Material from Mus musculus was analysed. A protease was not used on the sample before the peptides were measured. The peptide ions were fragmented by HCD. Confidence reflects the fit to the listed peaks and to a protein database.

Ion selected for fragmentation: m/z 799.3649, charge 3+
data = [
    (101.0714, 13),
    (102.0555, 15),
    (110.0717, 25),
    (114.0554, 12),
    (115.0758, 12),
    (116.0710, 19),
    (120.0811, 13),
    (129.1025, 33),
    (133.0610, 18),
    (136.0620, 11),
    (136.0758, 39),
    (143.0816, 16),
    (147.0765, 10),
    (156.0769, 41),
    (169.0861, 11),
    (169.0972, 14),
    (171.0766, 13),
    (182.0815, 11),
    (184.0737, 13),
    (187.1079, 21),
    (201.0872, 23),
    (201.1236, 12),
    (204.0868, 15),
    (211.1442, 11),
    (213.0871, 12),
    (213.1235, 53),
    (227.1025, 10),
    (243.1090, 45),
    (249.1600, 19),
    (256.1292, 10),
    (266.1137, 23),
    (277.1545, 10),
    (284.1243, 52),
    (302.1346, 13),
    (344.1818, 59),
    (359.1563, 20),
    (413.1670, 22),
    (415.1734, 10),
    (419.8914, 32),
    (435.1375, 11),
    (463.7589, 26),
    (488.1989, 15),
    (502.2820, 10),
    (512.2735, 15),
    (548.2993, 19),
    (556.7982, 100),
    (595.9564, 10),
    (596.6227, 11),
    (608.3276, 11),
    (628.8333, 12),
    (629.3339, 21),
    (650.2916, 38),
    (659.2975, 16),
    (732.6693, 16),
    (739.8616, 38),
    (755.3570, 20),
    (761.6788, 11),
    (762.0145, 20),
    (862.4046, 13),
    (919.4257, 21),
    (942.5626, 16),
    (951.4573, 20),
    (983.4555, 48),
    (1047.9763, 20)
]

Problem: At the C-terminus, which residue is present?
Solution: Histidine [H].

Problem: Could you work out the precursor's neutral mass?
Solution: First m/z − 1.00728, then × 3: 2395.073 Da.

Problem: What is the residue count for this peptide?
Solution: The peptide has 21 residues.

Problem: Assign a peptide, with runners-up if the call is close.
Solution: [Acetyl]-ASTEGANNMPKQVEVRM[Oxidation]HDSH (0.98)

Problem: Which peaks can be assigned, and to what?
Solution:
101.0714	imm(Q)
102.0555	imm(E)
110.0717	imm(H)
114.0554	b_1
156.0769	y_1
201.0872	b_2
243.1090	y_2
284.1243	b_3-H2O
302.1346	b_3
359.1563	TEGA internal
413.1670	b_4-H2O
488.1989	b_5
732.6693	y_19+++
739.8616	y_12++
761.6788	y_20+++
762.0145	y_20+++ isotope
862.4046	y_14++
919.4257	y_15++
951.4573	y_17-CH4SO++
983.4555	y_17++
1047.9763	y_18++